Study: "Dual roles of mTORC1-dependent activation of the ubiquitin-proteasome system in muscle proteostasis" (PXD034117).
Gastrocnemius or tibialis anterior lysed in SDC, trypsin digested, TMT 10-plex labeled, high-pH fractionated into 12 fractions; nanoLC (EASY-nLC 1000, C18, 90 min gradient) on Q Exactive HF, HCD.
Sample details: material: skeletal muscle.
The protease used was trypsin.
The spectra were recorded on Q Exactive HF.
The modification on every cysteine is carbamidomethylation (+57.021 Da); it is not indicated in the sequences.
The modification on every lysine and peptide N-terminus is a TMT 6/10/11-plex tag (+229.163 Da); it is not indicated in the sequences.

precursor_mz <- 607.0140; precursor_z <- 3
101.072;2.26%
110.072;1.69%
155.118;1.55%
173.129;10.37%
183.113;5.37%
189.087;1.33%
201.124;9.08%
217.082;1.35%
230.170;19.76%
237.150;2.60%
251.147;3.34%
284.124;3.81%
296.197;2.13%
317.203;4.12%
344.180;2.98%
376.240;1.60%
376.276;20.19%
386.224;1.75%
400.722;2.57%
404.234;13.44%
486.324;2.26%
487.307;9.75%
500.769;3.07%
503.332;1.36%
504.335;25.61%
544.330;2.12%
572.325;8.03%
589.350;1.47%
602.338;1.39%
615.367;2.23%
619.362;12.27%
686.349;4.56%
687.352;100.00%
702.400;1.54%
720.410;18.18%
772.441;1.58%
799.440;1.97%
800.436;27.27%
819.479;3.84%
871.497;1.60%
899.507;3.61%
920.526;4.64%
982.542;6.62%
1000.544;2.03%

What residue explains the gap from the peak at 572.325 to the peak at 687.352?
The observed gap, 115.027, agrees with the residue mass of aspartate (D), 115.027.

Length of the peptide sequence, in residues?
It contains 13 residues.

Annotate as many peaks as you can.
101.072	immonium Q
173.129	internal VT-CO
183.113	internal VT-H2O
189.087	internal TD-CO
201.124	internal VT
217.082	internal TD
230.170	tag ion
284.124	internal PAD
317.203	b1
376.240	a2
376.276	y1
386.224	b2-H2O
404.234	b2
486.324	y2-H2O
487.307	y2-NH3
504.335	y2
544.330	a4
572.325	b4
602.338	y3-NH3
619.362	y3
687.352	b5
702.400	y4-H2O
720.410	y4
772.441	a6
800.436	b6
819.479	y5
899.507	b7
920.526	y6
982.542	b8-H2O
1000.544	b8

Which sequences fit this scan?
SSPADLVTVTDQK
Confidence: 99%

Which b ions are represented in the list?
b1, b2, b4, b5, b6, b7 and b8.

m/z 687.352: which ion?
m/z 687.352 is labelled b5, which refers to the first 5 residues (SSPAD), charge 1+.

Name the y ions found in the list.
y1, y2, y3, y4, y5 and y6.

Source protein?
Inositol monophosphatase 1 (Impa1, O55023), residues 37 to 49.